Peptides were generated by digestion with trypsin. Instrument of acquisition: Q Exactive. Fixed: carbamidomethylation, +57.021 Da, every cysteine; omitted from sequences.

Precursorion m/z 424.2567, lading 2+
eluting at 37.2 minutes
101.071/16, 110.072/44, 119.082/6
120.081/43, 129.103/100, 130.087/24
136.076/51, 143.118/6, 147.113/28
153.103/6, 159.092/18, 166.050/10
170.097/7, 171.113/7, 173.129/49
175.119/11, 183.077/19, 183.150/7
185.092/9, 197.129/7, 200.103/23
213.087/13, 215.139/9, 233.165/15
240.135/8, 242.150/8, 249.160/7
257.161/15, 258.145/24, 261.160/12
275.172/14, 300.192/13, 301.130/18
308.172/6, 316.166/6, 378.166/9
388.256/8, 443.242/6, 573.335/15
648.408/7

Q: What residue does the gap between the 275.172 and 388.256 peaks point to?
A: The residue mass of leucine or isoleucine (L/I) is 113.084, which matches the gap of 113.084.

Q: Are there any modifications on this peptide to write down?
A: Nope.

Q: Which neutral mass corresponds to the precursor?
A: Neutral mass = 2 × (m/z − 1.00728) = 846.499 Da.

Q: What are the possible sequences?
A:
- AQLFIQK	95%

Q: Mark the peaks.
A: 129.103 (y1-H2O) | 120.081 (F immonium) | 147.113 (y1) | 130.087 (y1-NH3) | 258.145 (y2-NH3) | 200.103 (b2) | 183.077 (b2-NH3) | 101.071 (Q immonium) | 573.335 (b5) | 257.161 (y2-H2O) | 275.172 (y2) | 388.256 (y3) | 648.408 (y5)

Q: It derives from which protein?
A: Catalase (CAT, P00432, Bos taurus), residues 470 to 476; it is shared, with other genes numbering 1.

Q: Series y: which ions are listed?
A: y1, y2, y3 and y5.

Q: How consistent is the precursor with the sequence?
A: The calculated m/z is 424.2554, so the error is +3.0 ppm.